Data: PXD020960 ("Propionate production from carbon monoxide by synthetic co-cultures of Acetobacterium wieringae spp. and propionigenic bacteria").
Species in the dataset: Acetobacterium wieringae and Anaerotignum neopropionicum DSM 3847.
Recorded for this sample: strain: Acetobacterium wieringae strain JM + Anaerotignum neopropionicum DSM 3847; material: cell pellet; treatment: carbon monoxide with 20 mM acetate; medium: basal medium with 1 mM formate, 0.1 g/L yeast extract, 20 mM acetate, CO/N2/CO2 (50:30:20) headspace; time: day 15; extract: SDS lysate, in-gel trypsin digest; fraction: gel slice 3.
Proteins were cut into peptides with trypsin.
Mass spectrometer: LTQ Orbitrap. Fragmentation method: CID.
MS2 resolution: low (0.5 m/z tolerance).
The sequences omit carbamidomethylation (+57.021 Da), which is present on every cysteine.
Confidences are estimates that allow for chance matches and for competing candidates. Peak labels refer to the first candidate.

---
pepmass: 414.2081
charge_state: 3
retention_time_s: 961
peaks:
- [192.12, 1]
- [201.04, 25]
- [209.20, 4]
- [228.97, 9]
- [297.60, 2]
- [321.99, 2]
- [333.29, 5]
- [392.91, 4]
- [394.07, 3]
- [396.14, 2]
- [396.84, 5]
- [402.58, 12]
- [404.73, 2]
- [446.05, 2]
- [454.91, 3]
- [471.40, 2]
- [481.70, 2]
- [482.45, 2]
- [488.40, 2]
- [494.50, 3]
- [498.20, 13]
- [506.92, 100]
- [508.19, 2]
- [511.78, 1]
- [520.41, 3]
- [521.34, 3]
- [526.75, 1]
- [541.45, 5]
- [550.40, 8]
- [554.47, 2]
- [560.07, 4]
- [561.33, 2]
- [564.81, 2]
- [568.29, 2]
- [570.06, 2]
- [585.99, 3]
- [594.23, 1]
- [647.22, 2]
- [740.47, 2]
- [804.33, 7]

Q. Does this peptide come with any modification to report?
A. Yes, oxidation on M8.

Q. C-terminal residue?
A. Arginine, symbol R.

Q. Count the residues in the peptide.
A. 11 amino acid residues.

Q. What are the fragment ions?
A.
  333.29 y3 +GTR
  594.23 y5 +NM[Oxidation]
  297.60 y5(2+)
  804.33 y7 +PI
  402.58 y7(2+)
  506.92 y9(2+) +AH
  228.97 b2 +DI
  647.22 b6
  454.91 b8(2+) +NM[Oxidation]
  201.04 a2
  498.20 y9-NH3(2+) or y9-H2O(2+)

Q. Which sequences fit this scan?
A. DIAHPINM[Oxidation]GTR, 0.98

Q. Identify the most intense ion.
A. mz=506.92; ion=y9(2+); description=the last 9 residues (AHPINMGTR), charge 2+